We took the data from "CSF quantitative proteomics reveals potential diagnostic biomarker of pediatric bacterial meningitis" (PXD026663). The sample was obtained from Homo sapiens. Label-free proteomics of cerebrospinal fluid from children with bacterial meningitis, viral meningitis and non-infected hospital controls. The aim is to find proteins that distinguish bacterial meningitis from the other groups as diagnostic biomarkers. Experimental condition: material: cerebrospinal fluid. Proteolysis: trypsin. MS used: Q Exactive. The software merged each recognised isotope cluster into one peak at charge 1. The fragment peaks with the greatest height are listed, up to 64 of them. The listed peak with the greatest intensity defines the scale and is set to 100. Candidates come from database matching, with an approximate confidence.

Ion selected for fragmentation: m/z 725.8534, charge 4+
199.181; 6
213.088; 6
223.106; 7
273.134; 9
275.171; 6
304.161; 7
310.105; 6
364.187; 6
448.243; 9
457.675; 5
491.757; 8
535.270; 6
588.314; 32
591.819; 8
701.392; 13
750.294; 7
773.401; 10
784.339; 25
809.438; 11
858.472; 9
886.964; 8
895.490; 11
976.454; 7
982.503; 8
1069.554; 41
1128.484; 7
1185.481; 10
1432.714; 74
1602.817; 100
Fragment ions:
| m/z | ion |
|---|---|
| 304.161 | y2 |
| 588.314 | y5 |
| 701.392 | y6 |
| 895.490 | y7 |
| 448.243 | y7^2 |
| 982.503 | y8 |
| 491.757 | y8^2 |
| 1069.554 | y9 |
| 535.270 | y9^2 |
| 591.819 | y10^2 |
| 1432.714 | y12 |
| 773.401 | y13^2 |
| 1602.817 | y14 |
| 858.472 | y15^2 |
| 886.964 | y16^2 |
| 784.339 | b6 |
| 1128.484 | b9 |
| 1185.481 | b10 |
| 273.134 | a2 |
| 213.088 | internal DP |
| 364.187 | internal LSY |
Assignment: NWRDPDQTDGLGLSYLSSH[Carbamidomethyl]IANVER
Estimated confidence: 90%
Also possible: n/a
Modifications: carbamidomethylation on H19
Precursor error: -0.1 ppm
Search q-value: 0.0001
From protein: Gelsolin (GSN, P06396)
Protein positions: 395-419
Precursor neutral mass: 2899.384 Da
Order not shown by the fragments: N1-D6, Q7-D9, S14-Y15, A21-V23, E24-R25